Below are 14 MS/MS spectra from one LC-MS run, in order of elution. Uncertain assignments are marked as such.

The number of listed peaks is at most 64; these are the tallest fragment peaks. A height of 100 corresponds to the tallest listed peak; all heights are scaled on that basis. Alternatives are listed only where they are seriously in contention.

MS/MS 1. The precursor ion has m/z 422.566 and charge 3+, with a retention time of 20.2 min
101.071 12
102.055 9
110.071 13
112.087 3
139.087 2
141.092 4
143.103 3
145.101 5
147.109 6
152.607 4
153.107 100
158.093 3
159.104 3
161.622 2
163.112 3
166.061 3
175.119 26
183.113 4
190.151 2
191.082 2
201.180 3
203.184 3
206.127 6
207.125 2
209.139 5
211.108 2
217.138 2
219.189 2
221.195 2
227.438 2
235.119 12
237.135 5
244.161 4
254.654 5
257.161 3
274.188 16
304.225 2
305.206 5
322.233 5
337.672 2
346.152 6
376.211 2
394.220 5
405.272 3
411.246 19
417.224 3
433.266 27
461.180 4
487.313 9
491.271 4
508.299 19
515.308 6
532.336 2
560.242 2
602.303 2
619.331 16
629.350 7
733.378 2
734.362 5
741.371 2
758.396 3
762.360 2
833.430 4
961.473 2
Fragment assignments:
y1	175.119
y2	274.188
y3	411.246
y3^2	206.127
y4	508.299
y4^2	254.654
y6	734.362
y7	833.430
y7^2	417.224
b1	433.266
b2	532.336
b3	629.350
b4	758.396
y1-NH3	158.093
y2-NH3	257.161
y3-NH3	394.220
y4-NH3	491.271
y5-H2O	619.331
b2-NH3	515.308
b4-NH3	741.371
a1	405.272
internal PH-CO	207.125
internal HV-CO	209.139
internal PH	235.119
internal HV	237.135
internal N[-17.0265]EPH	461.180
imm(Q)	101.071
imm(E)	102.055
imm(H)	110.071
imm(R-NH3)	112.087
Best hit: [+304.2054]-QVN[-17.0265]EPHVR [70%]; alternatively something else [30%]

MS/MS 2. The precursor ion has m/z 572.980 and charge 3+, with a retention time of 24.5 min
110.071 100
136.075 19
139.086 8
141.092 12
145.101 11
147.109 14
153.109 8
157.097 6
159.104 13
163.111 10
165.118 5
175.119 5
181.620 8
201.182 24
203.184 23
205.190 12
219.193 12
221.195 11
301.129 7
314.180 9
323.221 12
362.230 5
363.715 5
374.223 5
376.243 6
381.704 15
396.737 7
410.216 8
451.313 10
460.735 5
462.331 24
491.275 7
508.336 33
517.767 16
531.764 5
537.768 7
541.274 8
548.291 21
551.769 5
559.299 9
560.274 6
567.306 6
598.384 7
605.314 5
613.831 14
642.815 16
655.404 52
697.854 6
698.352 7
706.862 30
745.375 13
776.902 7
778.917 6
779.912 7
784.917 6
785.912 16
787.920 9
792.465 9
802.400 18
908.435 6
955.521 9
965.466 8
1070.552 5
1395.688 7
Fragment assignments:
y1	451.313
y2	598.384
y3	792.465
y3^2	396.737
y4	955.521
y5	1070.552
y6^2	613.831
b1	376.243
b2	491.275
b4^2	381.704
b6^2	560.274
y6-NH3^2	605.314
b4-NH3	745.375
b5-NH3	908.435
b6-NH3^2	551.769
p-NH3^3	567.306
imm(H)	110.071
imm(Y)	136.075
Best hit: [+304.2054]-ADRDYH[+57.0215]FK[+304.2054] [70%]; alternatively something else [30%]

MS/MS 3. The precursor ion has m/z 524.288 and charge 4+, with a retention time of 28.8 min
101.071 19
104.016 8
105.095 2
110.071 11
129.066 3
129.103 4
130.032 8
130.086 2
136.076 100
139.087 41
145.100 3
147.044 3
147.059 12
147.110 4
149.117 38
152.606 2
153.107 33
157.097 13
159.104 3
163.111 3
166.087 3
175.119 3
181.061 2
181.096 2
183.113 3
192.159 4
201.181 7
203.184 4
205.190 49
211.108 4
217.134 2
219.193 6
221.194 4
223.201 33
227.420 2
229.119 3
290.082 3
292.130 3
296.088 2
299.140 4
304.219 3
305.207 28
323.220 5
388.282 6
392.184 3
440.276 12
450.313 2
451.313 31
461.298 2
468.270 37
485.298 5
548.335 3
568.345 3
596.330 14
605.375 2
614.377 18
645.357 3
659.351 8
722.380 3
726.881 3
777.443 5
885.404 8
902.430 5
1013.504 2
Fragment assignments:
y1	451.313
y2	614.377
y3	777.443
y4^2	605.375
b1	468.270
b2	596.330
b4	885.404
b5^2	659.351
a1	440.276
a2	568.345
internal C[+71.0371]DK[+304.2054]	722.380
imm(Q)	101.071
imm(Y)	136.076
Best hit: [+304.2054]-YQC[+71.0371]DK[+304.2054]YYK[+304.2054] [75%]; alternatively something else [25%]

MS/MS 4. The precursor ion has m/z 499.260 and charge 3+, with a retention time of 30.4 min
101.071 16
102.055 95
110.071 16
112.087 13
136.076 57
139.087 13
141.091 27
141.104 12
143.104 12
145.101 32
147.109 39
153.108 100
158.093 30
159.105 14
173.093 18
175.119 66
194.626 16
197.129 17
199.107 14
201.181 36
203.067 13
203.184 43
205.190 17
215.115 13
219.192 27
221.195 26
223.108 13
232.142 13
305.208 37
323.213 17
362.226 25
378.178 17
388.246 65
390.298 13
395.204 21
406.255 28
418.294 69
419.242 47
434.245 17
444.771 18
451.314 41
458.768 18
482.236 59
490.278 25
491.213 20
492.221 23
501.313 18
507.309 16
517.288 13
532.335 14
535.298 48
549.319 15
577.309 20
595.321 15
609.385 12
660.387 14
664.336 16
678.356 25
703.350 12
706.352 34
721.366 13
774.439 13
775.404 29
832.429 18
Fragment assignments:
y1	175.119
y2	232.142
y3	395.204
y4	482.236
y5	595.321
y6	678.356
y7	775.404
y8	832.429
b1	406.255
b2	535.298
b3	664.336
b4	721.366
y1-NH3	158.093
y2-NH3	215.115
y3-NH3	378.178
y5-H2O	577.309
b2-H2O	517.288
b4-H2O	703.350
a2	507.309
imm(E)	102.055
imm(R-NH3)	112.087
imm(Y)	136.076
Best hit: [+304.2054]-TEEGPT[-18.0106]LSYGR [85%]; alternatively something else [15%]
Elemental formula: C58[13C]7H102N17[15N]O22
Protein's organism: Capra hircus

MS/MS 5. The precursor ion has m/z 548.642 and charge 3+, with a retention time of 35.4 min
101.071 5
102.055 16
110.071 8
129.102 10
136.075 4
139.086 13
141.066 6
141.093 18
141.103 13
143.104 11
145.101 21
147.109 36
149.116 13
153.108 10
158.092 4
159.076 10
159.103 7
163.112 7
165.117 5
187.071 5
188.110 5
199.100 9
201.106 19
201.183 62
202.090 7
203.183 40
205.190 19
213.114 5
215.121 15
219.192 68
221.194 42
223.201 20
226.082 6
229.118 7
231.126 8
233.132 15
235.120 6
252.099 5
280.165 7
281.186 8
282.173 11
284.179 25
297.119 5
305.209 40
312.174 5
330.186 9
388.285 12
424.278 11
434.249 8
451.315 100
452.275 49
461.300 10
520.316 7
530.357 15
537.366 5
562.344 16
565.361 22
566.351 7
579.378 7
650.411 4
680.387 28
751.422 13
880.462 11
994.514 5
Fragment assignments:
y1	451.315
y2	579.378
y3	650.411
b1	452.275
b2	565.361
b3	680.387
b4	751.422
b5	880.462
b6	994.514
y2-NH3	562.344
a1	424.278
a2	537.366
imm(Q)	101.071
imm(E)	102.055
cleaved tag	305.209
Best hit: [+304.2054]-FLN[+0.9840]AENAQK[+304.2054] [99%]
Elemental formula: C59[13C]14H118N18[15N]2O22
Protein's organism: Capra hircus

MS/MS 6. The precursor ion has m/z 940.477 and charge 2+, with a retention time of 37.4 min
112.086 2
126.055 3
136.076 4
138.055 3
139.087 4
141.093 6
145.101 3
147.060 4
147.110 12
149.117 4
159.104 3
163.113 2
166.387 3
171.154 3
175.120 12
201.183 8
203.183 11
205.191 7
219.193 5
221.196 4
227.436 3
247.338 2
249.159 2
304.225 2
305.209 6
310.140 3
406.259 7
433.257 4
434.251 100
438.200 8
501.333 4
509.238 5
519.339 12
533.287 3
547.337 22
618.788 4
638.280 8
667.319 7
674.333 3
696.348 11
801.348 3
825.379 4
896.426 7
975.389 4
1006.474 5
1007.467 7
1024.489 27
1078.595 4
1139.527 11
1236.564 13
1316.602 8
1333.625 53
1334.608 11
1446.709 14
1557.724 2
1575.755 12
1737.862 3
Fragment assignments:
y1	175.120
y4	533.287
y5	696.348
y6	825.379
y7	896.426
y8	1024.489
y9	1139.527
y10	1236.564
y10^2	618.788
y11	1333.625
y11^2	667.319
y12	1446.709
b1	434.251
b2	547.337
y8-H2O	1006.474
y8-NH3	1007.467
y11-NH3	1316.602
a1	406.259
a2	519.339
internal PPD	310.140
internal PPDQ	438.200
internal PPDQA	509.238
internal PPDQAE	638.280
imm(R-NH3)	112.086
imm(Y)	136.076
Best hit: [+304.2054]-ELPPDQAEYC[+71.0371]IAR [70%]; alternatively something else [30%]

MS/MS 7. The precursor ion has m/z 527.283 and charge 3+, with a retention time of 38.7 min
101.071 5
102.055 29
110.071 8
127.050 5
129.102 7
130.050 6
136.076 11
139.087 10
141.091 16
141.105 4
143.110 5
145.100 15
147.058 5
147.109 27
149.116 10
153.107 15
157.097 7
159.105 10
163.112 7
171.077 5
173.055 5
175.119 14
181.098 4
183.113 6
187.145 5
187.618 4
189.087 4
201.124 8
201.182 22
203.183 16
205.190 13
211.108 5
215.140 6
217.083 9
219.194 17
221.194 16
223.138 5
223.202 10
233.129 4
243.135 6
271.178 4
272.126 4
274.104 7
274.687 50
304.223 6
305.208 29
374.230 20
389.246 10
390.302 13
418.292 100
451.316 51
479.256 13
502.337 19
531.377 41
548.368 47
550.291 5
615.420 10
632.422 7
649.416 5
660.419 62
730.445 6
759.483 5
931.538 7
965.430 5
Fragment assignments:
y1	175.119
y3	389.246
y4	502.337
y5	615.420
y6	730.445
b1	479.256
b2	550.291
b6	965.430
y2-NH3	271.178
imm(E)	102.055
Best hit: [+304.2054]-C[+71.0371]AGNEDIITLR [40%]; alternatively something else [60%]

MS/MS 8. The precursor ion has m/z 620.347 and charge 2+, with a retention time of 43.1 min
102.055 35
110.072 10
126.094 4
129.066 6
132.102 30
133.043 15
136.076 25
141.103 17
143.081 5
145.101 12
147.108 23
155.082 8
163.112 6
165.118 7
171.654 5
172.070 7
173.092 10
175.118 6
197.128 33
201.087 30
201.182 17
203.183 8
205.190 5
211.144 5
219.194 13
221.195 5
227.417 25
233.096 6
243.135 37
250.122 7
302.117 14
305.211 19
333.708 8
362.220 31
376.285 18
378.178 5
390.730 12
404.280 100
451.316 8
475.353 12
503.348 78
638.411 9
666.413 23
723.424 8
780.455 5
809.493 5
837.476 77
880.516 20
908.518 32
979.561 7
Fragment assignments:
y1	132.102
b1	404.280
b2	503.348
b3	666.413
b5	780.455
b6	837.476
b7	908.518
b8	979.561
y2-H2O	243.135
a1	376.285
a2	475.353
a3	638.411
a7	880.516
internal GA	129.066
internal AA	143.081
internal GGG	172.070
internal AE-CO	173.092
internal AE	201.087
imm(E)	102.055
imm(Y)	136.076
cleaved tag	305.211
Best hit: [+304.2054]-VVYGGGAAEI [99%]
Elemental formula: C49[13C]7H90N13[15N]O17
Protein's organism: Capra hircus
Specificity: one end was not made by the enzyme

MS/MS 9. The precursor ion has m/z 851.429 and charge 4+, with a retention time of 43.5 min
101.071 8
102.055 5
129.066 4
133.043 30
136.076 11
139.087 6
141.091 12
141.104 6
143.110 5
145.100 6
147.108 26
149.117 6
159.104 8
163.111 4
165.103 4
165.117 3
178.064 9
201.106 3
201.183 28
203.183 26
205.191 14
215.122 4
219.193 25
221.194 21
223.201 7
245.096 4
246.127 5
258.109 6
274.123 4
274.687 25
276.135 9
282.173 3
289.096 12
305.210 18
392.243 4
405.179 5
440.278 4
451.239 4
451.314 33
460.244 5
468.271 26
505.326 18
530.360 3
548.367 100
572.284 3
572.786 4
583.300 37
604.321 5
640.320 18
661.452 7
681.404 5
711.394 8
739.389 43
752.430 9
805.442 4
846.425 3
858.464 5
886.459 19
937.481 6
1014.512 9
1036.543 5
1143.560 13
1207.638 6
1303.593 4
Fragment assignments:
y1	451.314
y2	548.367
y2^2	274.687
y3	661.452
b1	468.271
b2	583.300
b3	640.320
b4	739.389
b5	886.459
b6	1014.512
b7	1143.560
b8	1303.593
y2-H2O	530.360
a1	440.278
a4	711.394
a5	858.464
p-H2O^4	846.425
internal GA	129.066
internal QE	258.109
internal C[+57.0215]Q	289.096
imm(Q)	101.071
imm(E)	102.055
imm(C(cam))	133.043
imm(Y)	136.076
cleaved tag	305.210
Best hit: [+304.2054]-YN[+0.9840]GVFQEC[+57.0215]C[+57.0215]QAEDK[+304.2054]GAC[+57.0215]LLPK[+304.2054] with an M+2 precursor [45%]; alternatively something else [55%]

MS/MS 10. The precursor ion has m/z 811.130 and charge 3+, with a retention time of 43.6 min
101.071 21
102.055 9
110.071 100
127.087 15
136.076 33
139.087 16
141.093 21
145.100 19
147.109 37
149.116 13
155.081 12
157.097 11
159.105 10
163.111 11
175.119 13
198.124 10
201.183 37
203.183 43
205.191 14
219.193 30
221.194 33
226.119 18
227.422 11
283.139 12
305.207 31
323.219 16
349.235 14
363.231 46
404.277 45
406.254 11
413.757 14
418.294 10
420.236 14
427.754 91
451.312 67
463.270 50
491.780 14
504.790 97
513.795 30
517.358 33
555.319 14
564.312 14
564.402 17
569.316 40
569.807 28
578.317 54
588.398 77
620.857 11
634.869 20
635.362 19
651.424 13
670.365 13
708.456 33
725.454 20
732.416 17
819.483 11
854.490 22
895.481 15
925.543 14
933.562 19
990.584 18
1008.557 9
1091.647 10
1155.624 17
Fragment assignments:
y1	451.312
y2	564.402
y3	651.424
y4	708.456
y6	933.562
y7	990.584
y8	1091.647
b1	404.277
b2	517.358
b3	588.398
b4	725.454
b4^2	363.231
b5	854.490
b5^2	427.754
b6	925.543
b6^2	463.270
b7^2	513.795
b8	1155.624
b8^2	578.317
b9^2	634.869
b10^2	670.365
y5-NH3	819.483
b7-H2O	1008.557
b7-H2O^2	504.790
b8-H2O^2	569.316
internal GP-CO	127.087
internal GP	155.081
internal PQ-CO	198.124
internal PQ	226.119
internal GPQ	283.139
imm(Q)	101.071
imm(E)	102.055
imm(H)	110.071
Best hit: [+304.2054]-VLAHEATELATGPQGSLK[+304.2054] with an M+1 precursor [99%]
Elemental formula: C93[13C]14H180N28[15N]2O33
Protein's organism: Capra hircus

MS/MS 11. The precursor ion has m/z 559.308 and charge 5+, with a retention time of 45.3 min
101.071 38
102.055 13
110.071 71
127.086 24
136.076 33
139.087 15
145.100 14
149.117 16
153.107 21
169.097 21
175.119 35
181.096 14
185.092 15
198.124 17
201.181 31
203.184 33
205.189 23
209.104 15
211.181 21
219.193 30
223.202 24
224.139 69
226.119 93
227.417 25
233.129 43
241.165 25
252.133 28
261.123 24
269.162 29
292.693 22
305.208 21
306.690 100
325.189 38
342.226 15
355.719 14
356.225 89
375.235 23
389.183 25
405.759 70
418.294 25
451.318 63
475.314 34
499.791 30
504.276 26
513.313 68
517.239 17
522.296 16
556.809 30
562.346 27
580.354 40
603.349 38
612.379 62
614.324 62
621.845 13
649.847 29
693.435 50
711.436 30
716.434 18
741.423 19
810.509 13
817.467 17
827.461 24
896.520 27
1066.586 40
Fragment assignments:
y1	451.318
y2	580.354
y3	693.435
b1	418.294
b2	475.314
b3	612.379
b3^2	306.690
b4	711.436
b4^2	356.225
b5	810.509
b5^2	405.759
b7^2	499.791
b8^2	556.809
b9^2	614.324
b10^2	649.847
y2-H2O	562.346
internal SP	185.092
internal PY-CO	233.129
internal PY	261.123
internal PYQ	389.183
internal PYQQ	517.239
imm(Q)	101.071
imm(E)	102.055
imm(H)	110.071
imm(Y)	136.076
cleaved tag	305.208
Best hit: [+304.2054]-LGHVVMGNN[+0.9840]AVSPYQQVIEK[+304.2054] [80%]; alternatively [+304.2054]-LGHVVMGN[+0.9840]NAVSPYQQVIEK[+304.2054] [5%]
Protein's organism: Capra hircus

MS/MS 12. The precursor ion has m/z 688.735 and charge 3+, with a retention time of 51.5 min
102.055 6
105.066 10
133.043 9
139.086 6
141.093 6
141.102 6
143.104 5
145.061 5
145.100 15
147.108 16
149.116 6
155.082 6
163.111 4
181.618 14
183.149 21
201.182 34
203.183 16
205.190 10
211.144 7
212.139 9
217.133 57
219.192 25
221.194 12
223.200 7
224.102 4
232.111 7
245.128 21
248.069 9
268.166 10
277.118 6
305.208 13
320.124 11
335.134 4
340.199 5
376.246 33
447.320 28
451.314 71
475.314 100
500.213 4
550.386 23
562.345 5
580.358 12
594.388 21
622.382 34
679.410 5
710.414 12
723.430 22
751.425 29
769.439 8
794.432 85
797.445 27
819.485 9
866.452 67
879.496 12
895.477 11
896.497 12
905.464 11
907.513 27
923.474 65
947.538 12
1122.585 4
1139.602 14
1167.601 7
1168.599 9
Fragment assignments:
y1	451.314
y2	580.358
y5	819.485
y7	947.538
b1	376.246
b2	475.314
b3	622.382
b4	679.410
b5	794.432
b6	907.513
y2-H2O	562.345
a2	447.320
a3	594.388
internal PLG	268.166
internal FGD	320.124
imm(E)	102.055
cleaved tag	305.208
Best hit: [+304.2054]-AVFGDLPLGAGT[-18.0106]VEK[+304.2054] [85%]; alternatively something else [15%]
Elemental formula: C81[13C]14H154N22[15N]2O26

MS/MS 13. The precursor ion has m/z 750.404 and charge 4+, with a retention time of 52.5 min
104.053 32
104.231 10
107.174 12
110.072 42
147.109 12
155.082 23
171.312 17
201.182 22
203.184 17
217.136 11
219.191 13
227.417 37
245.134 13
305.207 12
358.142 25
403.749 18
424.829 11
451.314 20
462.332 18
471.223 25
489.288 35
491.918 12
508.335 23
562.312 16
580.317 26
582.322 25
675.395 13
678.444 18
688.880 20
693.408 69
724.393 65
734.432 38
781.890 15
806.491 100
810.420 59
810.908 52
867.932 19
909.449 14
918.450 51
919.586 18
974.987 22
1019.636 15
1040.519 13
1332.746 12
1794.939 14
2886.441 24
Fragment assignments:
y1	451.314
y3	734.432
y5^2	489.288
y7^2	582.322
y9^2	688.880
y10^2	724.393
y12^2	810.420
y13^2	867.932
y14^2	918.450
y15^2	974.987
y16^2	1040.519
b3	580.317
b4	693.408
b5	806.491
b6	919.586
y14-H2O^2	909.449
b3-H2O	562.312
b4-H2O	675.395
internal IM-CO	217.136
internal IM	245.134
imm(M)	104.053
Best hit: [+304.2054]-STSIIIMLTDGDANVGESRPE[+57.0215]K[+304.2054] [75%]; alternatively something else [25%]

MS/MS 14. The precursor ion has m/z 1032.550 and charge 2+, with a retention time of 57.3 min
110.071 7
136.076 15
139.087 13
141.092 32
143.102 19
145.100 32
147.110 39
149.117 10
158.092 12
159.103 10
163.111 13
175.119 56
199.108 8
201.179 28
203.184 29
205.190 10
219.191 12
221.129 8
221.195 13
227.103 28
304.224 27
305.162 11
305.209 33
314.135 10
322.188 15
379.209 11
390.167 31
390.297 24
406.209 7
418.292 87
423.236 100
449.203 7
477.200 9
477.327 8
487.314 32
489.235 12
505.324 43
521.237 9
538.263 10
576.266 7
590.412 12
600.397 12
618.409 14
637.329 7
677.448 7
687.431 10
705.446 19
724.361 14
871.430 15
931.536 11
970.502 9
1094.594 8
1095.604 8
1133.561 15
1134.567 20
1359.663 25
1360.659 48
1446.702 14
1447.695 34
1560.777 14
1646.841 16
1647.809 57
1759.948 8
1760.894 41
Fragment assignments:
y1	175.119
y2	322.188
y3	423.236
y4	538.263
y5	637.329
y6	724.361
y7	871.430
y8	970.502
y9	1133.561
y11	1359.663
y12	1446.702
b1	418.292
b2	505.324
b3	618.409
b4	705.446
b6	931.536
b7	1094.594
y1-NH3	158.092
y2-NH3	305.162
y3-NH3	406.209
y4-NH3	521.237
b2-H2O	487.314
b3-H2O	600.397
b4-H2O	687.431
a1	390.297
a2	477.327
a3	590.412
a4	677.448
internal PE-CO	199.108
internal PE	227.103
internal SPE	314.135
internal PEY	390.167
internal FSVN[+0.9840]	449.203
internal SPEY	477.200
internal PEYV	489.235
imm(Y)	136.076
b7+i	1095.604
y9+i	1134.567
Best hit: [+304.2054]-ISLSPEYVFSVN[+0.9840]TFR [99%]
Elemental formula: C89[13C]7H146N21[15N]O28

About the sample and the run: Sample origin: Capra hircus. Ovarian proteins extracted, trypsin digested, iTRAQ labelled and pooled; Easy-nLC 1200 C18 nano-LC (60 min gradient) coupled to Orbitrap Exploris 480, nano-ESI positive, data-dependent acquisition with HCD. Conditions of this sample: strain: Anhui white goat; material: ovary; itraq mix: prepubertal and pubertal ovaries. Enzymatic digestion was performed using trypsin.